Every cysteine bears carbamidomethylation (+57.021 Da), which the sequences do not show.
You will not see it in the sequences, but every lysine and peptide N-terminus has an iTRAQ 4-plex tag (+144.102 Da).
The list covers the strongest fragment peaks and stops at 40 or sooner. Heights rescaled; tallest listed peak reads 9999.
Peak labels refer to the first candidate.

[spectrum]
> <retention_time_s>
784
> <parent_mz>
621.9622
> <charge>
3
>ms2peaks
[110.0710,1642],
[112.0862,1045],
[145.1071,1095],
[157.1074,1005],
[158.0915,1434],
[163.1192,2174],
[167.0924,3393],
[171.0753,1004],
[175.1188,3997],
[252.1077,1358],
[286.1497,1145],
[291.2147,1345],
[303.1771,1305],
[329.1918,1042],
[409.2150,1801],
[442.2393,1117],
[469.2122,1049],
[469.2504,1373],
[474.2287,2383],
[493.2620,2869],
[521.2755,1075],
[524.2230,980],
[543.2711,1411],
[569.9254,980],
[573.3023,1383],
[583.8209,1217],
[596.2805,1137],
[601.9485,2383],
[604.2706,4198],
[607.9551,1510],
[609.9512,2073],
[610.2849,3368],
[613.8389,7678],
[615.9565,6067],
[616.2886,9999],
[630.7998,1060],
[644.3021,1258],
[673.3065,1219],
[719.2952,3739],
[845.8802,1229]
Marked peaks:
* 175.1188 = y1+ +R
* 409.2150 = y8++
* 573.3023 = y11++ +GRD
* 630.7998 = y12++ +D
* 604.2706 = b5+
* 719.2952 = b6+ +D
* 524.2230 = b9++ +GRD
* 157.1074 = y1-H2O+
* 158.0915 = y1-NH3+
* 644.3021 = y6-NH3+
* 303.1771 = a2+
* 615.9565 = precursor-H2O+++
* 616.2886 = precursor-NH3+++
* 112.0862 = imm R-NH3
Candidates:
- GETGDDGRDGVGSEGRR (0.90)
Molecular formula: C68[13C]3H118N27[15N]O31
Theoretical neutral mass: 1862.8589 Da
Mass error: +3.2 ppm
Backbone bonds with an ion: 4 of 16
Observed mass: 1862.865 Da
Order taken from the database: G1-D5, G7-D9, G10-R16

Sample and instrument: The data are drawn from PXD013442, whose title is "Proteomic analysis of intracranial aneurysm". Taxonomy: Homo sapiens. Recorded for this sample: material: brain vessel tissue; groups in itraq mix: control and three intracranial aneurysm subgroups (pooled). Enzyme used for proteolysis: trypsin. Which instrument and fragmentation? LTQ Orbitrap and HCD.